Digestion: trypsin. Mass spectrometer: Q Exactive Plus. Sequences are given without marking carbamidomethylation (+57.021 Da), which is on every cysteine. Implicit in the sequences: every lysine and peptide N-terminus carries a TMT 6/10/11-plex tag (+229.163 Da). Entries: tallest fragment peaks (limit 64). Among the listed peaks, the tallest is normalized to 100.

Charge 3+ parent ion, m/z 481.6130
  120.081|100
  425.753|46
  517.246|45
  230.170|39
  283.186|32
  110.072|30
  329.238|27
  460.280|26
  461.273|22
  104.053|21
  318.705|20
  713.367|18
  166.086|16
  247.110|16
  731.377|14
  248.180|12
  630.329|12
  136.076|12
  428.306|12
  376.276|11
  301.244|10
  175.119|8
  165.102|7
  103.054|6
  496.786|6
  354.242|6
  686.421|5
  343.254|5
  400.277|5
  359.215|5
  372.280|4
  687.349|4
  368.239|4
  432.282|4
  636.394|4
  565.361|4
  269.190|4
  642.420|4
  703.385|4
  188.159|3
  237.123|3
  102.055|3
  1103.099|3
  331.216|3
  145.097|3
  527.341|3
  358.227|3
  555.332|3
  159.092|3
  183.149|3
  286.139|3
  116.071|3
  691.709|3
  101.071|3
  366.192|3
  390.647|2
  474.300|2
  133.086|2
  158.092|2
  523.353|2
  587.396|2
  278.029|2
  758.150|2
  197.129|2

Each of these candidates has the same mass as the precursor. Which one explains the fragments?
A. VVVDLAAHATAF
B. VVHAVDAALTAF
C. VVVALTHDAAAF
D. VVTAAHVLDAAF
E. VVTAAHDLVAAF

B
Matched b and y ions stand at 4 for A, 11 for B, 4 for C, 4 for D and 4 for E.

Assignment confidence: very high
Assigned peaks:
110.072,immonium H
120.081,immonium F
166.086,y1
230.170,tag ion
237.123,y2
283.186,b3 2+
286.139,internal-AVD
301.244,a1
318.705,b4 2+
329.238,b1
368.239,b5 2+
425.753,b6 2+
428.306,b2
461.273,b7 2+
496.786,b8 2+
565.361,b3